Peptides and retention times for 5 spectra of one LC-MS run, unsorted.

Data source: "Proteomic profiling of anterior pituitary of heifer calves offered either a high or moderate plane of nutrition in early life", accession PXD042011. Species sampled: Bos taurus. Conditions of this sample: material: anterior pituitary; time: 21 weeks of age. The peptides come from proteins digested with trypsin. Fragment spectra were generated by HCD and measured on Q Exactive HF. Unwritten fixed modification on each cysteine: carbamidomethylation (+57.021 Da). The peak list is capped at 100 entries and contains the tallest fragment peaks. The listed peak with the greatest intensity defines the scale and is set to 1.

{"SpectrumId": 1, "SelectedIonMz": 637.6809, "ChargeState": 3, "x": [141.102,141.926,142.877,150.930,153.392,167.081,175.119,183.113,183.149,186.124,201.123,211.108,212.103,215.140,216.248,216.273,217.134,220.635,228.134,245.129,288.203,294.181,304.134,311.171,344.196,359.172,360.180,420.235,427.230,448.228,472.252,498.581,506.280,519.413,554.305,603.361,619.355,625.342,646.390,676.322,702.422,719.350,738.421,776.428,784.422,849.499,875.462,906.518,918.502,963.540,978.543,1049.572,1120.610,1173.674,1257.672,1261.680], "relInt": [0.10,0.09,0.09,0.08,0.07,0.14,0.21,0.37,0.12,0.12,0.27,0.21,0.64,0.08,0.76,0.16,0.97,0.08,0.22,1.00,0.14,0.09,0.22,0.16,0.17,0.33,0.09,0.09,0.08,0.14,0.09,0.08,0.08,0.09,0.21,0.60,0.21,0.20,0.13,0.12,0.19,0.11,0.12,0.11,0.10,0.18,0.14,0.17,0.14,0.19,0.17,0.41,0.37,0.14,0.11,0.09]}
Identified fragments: [(175.119, "y1"), (217.134, "a2"), (245.129, "b2"), (288.203, "y2"), (311.171, "int(VPN)"), (344.196, "b3"), (448.228, "int(PNVH)"), (603.361, "y5"), (702.422, "y6"), (784.422, "y14^2"), (849.499, "y7"), (978.543, "y8"), (1049.572, "y9"), (1120.610, "y10"), (1257.672, "y11")]
Proposed peptides:
#1 PFVPNVHAAEFVPAFLR [secure, 99%]
tR = 93.8 min

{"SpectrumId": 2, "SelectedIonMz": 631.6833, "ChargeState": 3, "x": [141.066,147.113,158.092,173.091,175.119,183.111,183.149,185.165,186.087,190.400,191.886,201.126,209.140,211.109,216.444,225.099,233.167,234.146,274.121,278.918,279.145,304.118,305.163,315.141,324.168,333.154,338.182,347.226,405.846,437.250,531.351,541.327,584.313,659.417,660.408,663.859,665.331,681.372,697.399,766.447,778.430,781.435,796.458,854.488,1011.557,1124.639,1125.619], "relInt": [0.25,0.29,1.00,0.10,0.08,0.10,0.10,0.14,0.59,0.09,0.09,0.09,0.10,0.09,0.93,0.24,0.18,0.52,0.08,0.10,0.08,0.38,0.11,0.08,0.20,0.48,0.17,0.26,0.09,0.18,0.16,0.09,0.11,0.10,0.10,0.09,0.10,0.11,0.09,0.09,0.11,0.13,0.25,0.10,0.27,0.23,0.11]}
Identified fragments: [(147.113, "y1"), (158.092, "a2"), (186.087, "b2"), (225.099, "int(SH)"), (234.146, "y2"), (305.163, "a3"), (315.141, "b3-H2O"), (324.168, "int(SHV)"), (333.154, "b3"), (338.182, "int(LSH)"), (347.226, "y3"), (437.250, "int(LSHV)"), (531.351, "y5"), (659.417, "y6"), (796.458, "y7"), (854.488, "y15^2"), (1011.557, "y9"), (1124.639, "y10")]
Proposed peptides:
#1 NAFLSHVISQHQALLSK [secure, 99%]
tR = 73.1 min

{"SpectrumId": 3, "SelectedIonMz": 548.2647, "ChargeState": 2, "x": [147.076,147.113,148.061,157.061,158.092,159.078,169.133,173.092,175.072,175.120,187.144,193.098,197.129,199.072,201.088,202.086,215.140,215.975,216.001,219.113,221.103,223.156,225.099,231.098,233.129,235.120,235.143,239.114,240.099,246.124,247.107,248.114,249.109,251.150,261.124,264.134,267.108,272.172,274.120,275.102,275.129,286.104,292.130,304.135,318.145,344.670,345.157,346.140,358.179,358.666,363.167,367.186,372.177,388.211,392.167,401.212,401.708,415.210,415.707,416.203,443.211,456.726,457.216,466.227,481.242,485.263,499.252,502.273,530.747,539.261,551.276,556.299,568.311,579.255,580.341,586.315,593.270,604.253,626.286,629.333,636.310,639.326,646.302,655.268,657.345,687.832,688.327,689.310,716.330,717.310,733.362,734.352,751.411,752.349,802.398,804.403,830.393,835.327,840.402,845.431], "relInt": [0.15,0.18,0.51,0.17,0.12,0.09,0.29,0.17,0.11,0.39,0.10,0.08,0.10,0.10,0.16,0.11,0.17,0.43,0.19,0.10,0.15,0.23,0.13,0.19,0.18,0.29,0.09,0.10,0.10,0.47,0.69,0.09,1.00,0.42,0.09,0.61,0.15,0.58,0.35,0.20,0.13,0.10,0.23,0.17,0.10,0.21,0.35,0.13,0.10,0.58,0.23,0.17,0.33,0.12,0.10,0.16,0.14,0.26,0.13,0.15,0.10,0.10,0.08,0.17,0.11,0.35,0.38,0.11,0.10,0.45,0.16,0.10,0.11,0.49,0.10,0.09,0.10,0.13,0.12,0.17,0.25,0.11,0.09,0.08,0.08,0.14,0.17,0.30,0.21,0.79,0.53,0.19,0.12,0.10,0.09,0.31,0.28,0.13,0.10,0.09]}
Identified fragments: [(148.061, "y1"), (231.098, "y2-H2O"), (249.109, "y2"), (264.134, "a2"), (274.120, "b2-H2O"), (275.102, "b2-NH3"), (292.130, "b2"), (345.157, "b3-H2O"), (346.140, "b3-NH3"), (358.179, "y6-H2O^2"), (358.666, "b6-H2O^2"), (363.167, "b3"), (367.186, "y6^2"), (372.177, "int(PHH)"), (388.211, "int(HHI)"), (415.210, "b7-H2O^2"), (466.227, "b8-NH3^2"), (481.242, "y4-H2O"), (485.263, "int(PHHI)"), (499.252, "y4"), (539.261, "precursor-H2O^2"), (586.315, "int(PHHIT)"), (636.310, "y5"), (716.330, "b6-H2O"), (717.310, "b6-NH3"), (733.362, "y6"), (804.403, "y7"), (830.393, "b7-NH3")]
Proposed peptides:
#1 QYAPHHITE [secure, 99%]
tR = 14.4 min

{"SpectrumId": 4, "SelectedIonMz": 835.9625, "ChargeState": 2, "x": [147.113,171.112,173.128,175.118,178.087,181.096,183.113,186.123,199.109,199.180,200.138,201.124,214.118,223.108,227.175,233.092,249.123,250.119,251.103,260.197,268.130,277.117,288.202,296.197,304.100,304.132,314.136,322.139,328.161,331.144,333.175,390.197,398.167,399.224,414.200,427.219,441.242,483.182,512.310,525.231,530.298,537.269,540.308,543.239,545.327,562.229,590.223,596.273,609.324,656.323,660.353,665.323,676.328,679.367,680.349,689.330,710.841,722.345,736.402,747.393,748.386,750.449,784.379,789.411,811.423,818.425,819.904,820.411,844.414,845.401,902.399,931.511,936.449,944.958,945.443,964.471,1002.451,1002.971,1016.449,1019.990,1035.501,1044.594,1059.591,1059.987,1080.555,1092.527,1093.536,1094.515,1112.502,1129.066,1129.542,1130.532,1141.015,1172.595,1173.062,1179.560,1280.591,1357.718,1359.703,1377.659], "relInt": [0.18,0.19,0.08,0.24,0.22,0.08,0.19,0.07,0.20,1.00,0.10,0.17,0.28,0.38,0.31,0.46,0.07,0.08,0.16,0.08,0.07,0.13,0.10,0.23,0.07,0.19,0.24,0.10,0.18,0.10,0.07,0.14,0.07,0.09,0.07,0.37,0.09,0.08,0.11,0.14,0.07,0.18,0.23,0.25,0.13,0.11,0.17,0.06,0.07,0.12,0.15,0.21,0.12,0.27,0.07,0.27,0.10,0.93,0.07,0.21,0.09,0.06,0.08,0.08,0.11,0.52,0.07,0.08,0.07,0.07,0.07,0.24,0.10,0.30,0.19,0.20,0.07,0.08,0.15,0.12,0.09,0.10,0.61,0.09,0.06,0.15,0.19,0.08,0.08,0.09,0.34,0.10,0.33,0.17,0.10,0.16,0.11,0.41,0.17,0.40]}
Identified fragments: [(147.113, "y1"), (173.128, "a2"), (183.113, "b2-H2O"), (201.124, "b2"), (260.197, "y2"), (296.197, "b3-H2O"), (512.310, "b5"), (545.327, "y5"), (609.324, "b6-H2O"), (660.353, "y6"), (679.367, "y13^2"), (747.393, "y7"), (818.425, "y8"), (931.511, "y9"), (1044.594, "y10"), (1357.718, "y13")]
Proposed peptides:
#1 VTIPTDLIASN[Deamidated]GEVIK [secure, 99%]
tR = 75.2 min

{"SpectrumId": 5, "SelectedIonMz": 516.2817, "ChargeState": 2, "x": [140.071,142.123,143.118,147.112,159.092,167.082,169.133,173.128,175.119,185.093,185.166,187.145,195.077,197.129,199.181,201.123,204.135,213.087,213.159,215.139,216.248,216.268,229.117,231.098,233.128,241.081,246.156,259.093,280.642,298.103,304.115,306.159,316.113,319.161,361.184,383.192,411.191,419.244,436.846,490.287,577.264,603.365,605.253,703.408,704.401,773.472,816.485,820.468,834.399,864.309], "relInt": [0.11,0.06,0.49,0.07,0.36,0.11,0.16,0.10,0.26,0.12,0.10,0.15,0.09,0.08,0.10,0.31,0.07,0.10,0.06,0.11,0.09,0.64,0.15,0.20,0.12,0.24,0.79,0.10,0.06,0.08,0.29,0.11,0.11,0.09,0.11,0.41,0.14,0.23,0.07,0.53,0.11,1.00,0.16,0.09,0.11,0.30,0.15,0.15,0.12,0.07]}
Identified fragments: [(175.119, "y1"), (231.098, "a2"), (241.081, "b2-H2O"), (259.093, "b2"), (298.103, "b3-H2O"), (306.159, "y2"), (316.113, "b3"), (411.191, "b4-H2O"), (419.244, "y3"), (490.287, "y4"), (603.365, "y5"), (773.472, "y7")]
Proposed peptides:
#1 EEGILALMR [secure, 99%]
tR = 72.6 min